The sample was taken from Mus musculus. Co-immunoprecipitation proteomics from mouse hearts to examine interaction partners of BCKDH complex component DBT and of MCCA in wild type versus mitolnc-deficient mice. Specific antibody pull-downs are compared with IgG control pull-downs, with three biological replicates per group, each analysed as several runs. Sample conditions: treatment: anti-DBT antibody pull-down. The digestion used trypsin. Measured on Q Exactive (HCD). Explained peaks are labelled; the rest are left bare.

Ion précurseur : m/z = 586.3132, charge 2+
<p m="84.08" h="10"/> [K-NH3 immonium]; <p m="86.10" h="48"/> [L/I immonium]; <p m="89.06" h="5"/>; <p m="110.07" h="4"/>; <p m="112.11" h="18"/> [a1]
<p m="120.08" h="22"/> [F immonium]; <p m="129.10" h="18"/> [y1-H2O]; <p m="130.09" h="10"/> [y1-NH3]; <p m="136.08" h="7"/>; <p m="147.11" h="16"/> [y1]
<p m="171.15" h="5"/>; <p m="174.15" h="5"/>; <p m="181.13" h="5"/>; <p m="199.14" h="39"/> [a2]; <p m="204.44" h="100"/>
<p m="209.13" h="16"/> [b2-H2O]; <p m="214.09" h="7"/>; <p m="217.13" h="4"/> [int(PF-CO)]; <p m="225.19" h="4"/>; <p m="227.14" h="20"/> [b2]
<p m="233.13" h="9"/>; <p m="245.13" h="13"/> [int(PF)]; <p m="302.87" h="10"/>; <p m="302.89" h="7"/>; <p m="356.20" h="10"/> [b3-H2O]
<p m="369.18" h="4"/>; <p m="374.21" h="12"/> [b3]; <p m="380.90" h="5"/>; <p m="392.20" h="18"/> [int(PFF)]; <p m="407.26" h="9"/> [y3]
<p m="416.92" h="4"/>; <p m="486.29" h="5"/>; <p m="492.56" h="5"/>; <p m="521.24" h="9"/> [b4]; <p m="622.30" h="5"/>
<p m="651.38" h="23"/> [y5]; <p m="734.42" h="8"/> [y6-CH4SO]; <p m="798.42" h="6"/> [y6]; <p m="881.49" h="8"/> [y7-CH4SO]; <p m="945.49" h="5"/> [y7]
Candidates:
1. (+26.02)-LSFM(+15.99)PFFLK	0.85
Mods: an acetaldehyde adduct on the N-terminus and oxidation on M4
Error: -2.5 ppm
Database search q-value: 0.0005
Protein match: Lipoamide acyltransferase component of branched-chain alpha-keto acid dehydrogenase complex, mitochondrial (Dbt, P53395)
Organism: Mus musculus
Neutral mass: 1170.612 Da
Residues the ladder does not order: L1-S2, P5-F6, F7-L8